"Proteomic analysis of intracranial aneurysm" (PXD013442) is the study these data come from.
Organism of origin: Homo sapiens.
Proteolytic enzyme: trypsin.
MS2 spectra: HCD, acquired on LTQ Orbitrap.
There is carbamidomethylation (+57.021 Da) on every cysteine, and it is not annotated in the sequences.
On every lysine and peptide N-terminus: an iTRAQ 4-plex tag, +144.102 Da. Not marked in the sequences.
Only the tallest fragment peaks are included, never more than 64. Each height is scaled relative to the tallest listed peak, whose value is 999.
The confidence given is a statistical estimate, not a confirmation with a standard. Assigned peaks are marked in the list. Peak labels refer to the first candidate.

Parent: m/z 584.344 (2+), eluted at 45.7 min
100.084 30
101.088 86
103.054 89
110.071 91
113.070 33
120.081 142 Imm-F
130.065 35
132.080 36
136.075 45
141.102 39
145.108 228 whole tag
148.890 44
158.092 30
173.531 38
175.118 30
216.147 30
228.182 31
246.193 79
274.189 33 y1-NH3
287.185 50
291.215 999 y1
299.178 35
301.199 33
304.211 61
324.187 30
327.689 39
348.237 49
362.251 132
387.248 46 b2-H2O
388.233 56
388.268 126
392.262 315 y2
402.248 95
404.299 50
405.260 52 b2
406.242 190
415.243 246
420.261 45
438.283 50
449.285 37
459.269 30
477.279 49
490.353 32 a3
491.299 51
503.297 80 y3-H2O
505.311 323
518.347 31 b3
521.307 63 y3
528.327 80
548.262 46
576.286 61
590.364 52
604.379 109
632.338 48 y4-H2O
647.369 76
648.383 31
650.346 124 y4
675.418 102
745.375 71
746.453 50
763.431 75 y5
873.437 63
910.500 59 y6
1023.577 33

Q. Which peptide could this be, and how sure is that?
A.
1. LFLEETK (99%)

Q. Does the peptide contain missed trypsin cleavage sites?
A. Zero missed sites.

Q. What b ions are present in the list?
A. b2 and b3.

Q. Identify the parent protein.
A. Apolipoprotein B-100 (APOB, P04114), residues 2468 to 2474.